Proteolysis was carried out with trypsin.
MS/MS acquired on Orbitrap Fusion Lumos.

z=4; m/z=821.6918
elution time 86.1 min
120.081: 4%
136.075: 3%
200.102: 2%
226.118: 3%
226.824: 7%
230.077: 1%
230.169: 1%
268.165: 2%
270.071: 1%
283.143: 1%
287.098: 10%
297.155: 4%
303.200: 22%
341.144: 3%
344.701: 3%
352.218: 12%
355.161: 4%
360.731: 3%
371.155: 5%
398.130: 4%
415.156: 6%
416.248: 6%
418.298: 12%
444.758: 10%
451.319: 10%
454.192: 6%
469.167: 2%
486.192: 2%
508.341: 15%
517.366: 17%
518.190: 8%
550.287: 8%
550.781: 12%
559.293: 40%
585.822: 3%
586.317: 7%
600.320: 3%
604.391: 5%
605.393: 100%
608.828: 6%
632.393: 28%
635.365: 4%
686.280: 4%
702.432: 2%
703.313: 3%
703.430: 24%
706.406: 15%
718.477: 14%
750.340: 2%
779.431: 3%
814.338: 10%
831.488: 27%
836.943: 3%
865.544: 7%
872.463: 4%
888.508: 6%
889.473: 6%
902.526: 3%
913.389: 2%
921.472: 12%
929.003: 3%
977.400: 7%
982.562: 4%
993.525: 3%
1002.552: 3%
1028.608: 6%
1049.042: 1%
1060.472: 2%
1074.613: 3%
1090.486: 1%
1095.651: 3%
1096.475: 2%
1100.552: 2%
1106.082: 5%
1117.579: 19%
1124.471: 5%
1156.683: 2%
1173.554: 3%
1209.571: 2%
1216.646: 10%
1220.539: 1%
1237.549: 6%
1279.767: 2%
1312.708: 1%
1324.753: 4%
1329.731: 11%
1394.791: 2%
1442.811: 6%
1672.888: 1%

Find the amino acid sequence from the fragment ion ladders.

With a charge of 4+, the precursor at m/z 821.6918 amounts to 3282.738 Da as a neutral molecule.

y ions, from the C-terminus, starting at water plus a proton (19.018):
y1 451.319: +432.301 = K(+304.21)
y2 508.341: +57.022 = G
y3 605.393: +97.052 = P
y4 718.477: +113.084 = L/I
y5 865.544: +147.067 = F
y6 1028.608: +163.064 = Y
y ion 1324.753: +296.145 = residues not identified by this step
What remains between the final y ion and the whole peptide (MH+)? 1958.99 = residues not identified by this step

b series from the N-terminal end, starting value H+ (1.007):
b1 418.298: +417.291 = L/I with the terminal +304.21
b2 517.366: +99.068 = V
b3 632.393: +115.027 = D
b4 703.430: +71.037 = A
b5 831.488: +128.058 = Q
b6 888.508: +57.020 = G
b7 1002.552: +114.044 = N
b8 1117.579: +115.027 = D
b9 1216.646: +99.067 = V
b10 1329.731: +113.085 = L/I
b11 1442.811: +113.080 = L/I

The complement of y 1324.753 lies 517.19 from b 1442.811: residues not identified by this step

Reading, N- to C-terminus: [TMTpro]-LVDAQGNDVLL{517.19}{296.145}YFLPGK[TMTpro] (unresolved stretches are given as masses). Read L as L or I.

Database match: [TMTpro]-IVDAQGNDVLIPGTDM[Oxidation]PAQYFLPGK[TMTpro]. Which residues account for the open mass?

PGTDM[Oxidation] accounts for the 517.19 gap (calc. 517.184).
PAQ accounts for the 296.145 gap (calc. 296.148).
Calculated mass 3282.746 Da; observed 3282.738 Da.

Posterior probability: 0.99
Assigned peaks:
- imm(F), 120.08
- imm(Y), 136.08
- int AQ, 200.10
- int ND, 230.08
- int IPG, 268.17
- int GND, 287.10
- int PAQ, 297.16
- y3 2+, 303.20
- int PGTD, 371.16
- int QGND, 415.16
- b1, 418.30
- y1, 451.32
- y2, 508.34
- b2, 517.37
- int PGTDM[Oxidation], 518.19
- y3, 605.39
- b3, 632.39
- b4, 703.43
- y4, 718.48
- b5, 831.49
- y5, 865.54
- b6, 888.51
- y14-CH4SO 2+, 889.47
- y14 2+, 921.47
- b7, 1002.55
- y6, 1028.61
- b8-NH3, 1100.55
- b8, 1117.58
- b9, 1216.65
- b10-NH3, 1312.71
- y9, 1324.75
- b10, 1329.73
- b11, 1442.81